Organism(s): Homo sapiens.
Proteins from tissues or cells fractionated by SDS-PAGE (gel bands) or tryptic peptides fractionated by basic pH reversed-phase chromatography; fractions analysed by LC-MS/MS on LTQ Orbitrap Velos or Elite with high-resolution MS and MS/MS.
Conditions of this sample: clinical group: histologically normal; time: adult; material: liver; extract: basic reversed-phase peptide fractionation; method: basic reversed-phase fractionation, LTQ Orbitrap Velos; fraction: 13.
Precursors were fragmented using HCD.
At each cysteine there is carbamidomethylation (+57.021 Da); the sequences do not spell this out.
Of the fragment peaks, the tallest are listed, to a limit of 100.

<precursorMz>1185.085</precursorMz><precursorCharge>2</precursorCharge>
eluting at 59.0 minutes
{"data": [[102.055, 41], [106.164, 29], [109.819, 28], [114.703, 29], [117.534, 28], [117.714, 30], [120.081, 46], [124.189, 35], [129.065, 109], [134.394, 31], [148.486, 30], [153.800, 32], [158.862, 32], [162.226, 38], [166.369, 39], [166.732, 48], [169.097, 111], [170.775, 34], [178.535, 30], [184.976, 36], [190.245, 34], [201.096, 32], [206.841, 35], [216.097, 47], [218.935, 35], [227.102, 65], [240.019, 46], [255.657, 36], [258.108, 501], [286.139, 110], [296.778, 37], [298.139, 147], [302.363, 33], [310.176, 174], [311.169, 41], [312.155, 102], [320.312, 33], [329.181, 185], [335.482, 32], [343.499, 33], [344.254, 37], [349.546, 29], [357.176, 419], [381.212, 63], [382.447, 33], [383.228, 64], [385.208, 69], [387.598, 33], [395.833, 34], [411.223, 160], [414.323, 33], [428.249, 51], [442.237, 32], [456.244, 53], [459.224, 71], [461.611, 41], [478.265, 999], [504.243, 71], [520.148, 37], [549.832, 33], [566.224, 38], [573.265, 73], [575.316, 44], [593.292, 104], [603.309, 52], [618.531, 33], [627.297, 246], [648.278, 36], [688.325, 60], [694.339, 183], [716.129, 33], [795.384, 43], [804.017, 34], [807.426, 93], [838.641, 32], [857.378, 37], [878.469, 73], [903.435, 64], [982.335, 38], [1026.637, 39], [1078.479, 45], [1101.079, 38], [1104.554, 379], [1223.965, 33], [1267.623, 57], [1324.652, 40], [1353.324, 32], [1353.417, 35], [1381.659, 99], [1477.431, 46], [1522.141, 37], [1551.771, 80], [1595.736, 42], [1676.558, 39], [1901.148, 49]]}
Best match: AGEVVFNTGLGGYPEAITDPAYK (99%)
Formula: C108H161N25O35
Monoisotopic mass: 2368.1587 Da
Protein's organism: Homo sapiens
Observed mass: 2368.155 Da
Ion assignments:
310.18  y2
381.21  y3
478.27  y4
593.29  y5
694.34  y6
807.43  y7
1104.55  y10
1267.62  y11
1381.66  y13
1551.77  y15
129.07  b2
258.11  b3
357.18  b4
456.24  b5
603.31  b6
329.18  a4
428.25  a5
575.32  a6
169.10  int. PA
216.10  int. NT
227.10  int. PE
286.14  int. GEV
298.14  int. PEA
385.21  int. GEVV
411.22  int. PEAI
627.30  int. PEAITD
102.06  imm(E)
120.08  imm(F)